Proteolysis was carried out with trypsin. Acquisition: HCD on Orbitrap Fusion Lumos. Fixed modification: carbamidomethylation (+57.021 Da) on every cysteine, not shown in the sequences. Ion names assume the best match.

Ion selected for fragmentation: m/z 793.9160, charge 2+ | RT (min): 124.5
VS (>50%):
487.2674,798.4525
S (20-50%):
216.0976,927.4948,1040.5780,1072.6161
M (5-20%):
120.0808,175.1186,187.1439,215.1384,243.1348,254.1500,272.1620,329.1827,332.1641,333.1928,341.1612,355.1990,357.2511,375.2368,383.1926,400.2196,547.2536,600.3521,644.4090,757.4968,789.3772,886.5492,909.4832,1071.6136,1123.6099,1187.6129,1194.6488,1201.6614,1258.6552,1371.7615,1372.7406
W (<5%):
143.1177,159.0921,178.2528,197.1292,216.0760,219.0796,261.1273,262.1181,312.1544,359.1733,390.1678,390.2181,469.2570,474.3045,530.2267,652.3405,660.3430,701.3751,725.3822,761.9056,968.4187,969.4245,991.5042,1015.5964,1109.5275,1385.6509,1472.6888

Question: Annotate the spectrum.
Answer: 333.1928 [y2 +WK], 390.2181 [y3 +G], 487.2674 [y4 +P], 600.3521 [y5 +L], 798.4525 [y7 +PT], 927.4948 [y8 +E], 1040.5780 [y9 +L], 1187.6129 [y10 +M[Oxidation]], 1258.6552 [y11 +A], 216.0976 [b2 +TN], 329.1827 [b3 +L], 400.2196 [b4 +A], 547.2536 [b5 +M[Oxidation]], 660.3430 [b6 +L], 789.3772 [b7 +E], 469.2570 [y4-H2O], 909.4832 [y8-H2O], 1123.6099 [y10-CH4SO], 1194.6488 [y11-CH4SO], 312.1544 [b3-NH3], 383.1926 [b4-NH3], 530.2267 [b5-NH3], 725.3822 [b7-CH4SO], 187.1439 [internal-TL-CO], 197.1292 [internal-TL-H2O], 215.1384 [internal-TL], 219.0796 [internal-AM[Oxidation]], 243.1348 [internal-LE], 261.1273 [internal-M[Oxidation]L], 332.1641 [internal-LAM[Oxidation]], 341.1612 [internal-PGW], 390.1678 [internal-M[Oxidation]LE], 159.0921 [Imm-W]

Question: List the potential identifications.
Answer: TNLAM[Oxidation]LEPTLPGWK
Confidence: high, 99%

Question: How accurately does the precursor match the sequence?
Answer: Error 0.0 ppm vs. calculated m/z 793.9160.

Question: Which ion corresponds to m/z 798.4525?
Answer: The peak at m/z 798.4525 is the ion y7, which here means the last 7 residues (PTLPGWK), charge 1+.

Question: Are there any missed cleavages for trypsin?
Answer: Zero missed sites.